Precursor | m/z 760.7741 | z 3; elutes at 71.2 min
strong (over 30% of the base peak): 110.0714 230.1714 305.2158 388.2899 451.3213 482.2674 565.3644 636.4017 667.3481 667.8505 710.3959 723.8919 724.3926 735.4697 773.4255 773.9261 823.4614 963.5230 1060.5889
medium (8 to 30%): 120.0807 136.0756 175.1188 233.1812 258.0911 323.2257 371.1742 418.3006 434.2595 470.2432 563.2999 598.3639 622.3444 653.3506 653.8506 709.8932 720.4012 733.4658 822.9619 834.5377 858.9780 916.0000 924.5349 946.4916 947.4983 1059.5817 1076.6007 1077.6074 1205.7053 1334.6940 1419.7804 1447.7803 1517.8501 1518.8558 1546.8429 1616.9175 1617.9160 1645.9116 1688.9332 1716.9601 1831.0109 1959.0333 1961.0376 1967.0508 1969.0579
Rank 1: (+304.21)-EFRPEIPC(+57.02)IVVANK(+304.21) (prob. 99%)
Formula: C91[13C]14H172N22[15N]4O27S | Precursor error: +2.1 ppm | Explained intensity: 45% | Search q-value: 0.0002 | Observed mass: 2279.300 Da | Order not fixed by the main ion series: F2-E5, P7-C8
Peak assignments:
y1 451.3213
y2 565.3644
y3 636.4017
y4 735.4697
y5 834.5377
b1 434.2595
b5 963.5230
b5^2+ 482.2674
b6 1076.6007
b8^2+ 667.3481
b9^2+ 723.8919
b10^2+ 773.4255
b11^2+ 822.9619
b3-NH3 720.4012
b5-NH3 946.4916
b6-NH3 1059.5817
internal IPC(+57.02) 371.1742
internal PC(+57.02)IV 470.2432
imm F 120.0807
whole tag 305.2158
b10^2+ iso1 773.9261
b5-NH3 iso1 947.4983

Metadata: Species sampled: Homo sapiens. Digestion was done with trypsin. Dissociation method: HCD.